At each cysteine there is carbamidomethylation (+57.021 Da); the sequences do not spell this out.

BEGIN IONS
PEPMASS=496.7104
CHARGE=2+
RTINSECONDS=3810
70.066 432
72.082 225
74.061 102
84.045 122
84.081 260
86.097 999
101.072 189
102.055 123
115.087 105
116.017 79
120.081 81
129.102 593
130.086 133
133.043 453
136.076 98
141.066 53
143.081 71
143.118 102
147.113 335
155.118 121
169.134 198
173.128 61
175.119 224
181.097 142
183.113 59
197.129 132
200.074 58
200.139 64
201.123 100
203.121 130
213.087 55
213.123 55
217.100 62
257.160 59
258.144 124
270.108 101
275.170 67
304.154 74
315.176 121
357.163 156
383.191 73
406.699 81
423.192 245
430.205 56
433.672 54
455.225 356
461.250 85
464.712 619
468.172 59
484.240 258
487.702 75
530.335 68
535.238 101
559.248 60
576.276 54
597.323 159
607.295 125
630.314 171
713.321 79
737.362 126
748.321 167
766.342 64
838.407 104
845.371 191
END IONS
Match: M[Oxidation]PGDDWQK (99%)
Mods: oxidation on M1; Chemical formula: C42H61N11O15S; Precursor mass error: -0.7 ppm; Intensity explained: 41%; Neutral mass: 991.406 Da
Peak labels: 70.07 (imm P), 84.05 (imm Q-NH3), 84.08 (imm K-NH3), 101.07 (imm Q), 129.10 (y1-H2O), 130.09 (y1-NH3), 147.11 (y1), 181.10 (b2-CH4SO), 217.10 (a2), 257.16 (y2-H2O), 258.14 (y2-NH3), 270.11 (int PGD), 275.17 (y2), 423.19 (y7 2+), 461.25 (y3), 464.71 (parent-CH4SO 2+), 468.17 (b5-CH4SO), 487.70 (parent-H2O 2+), 559.25 (y4-NH3), 576.28 (y4), 748.32 (y6), 845.37 (y7)

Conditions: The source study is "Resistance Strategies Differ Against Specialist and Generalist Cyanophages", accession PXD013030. Recorded for this sample: organism: Synechococcus; treatment: cyanophage infection. Proteins were digested with trypsin. Mass spectrometer Q Exactive, fragmentation HCD.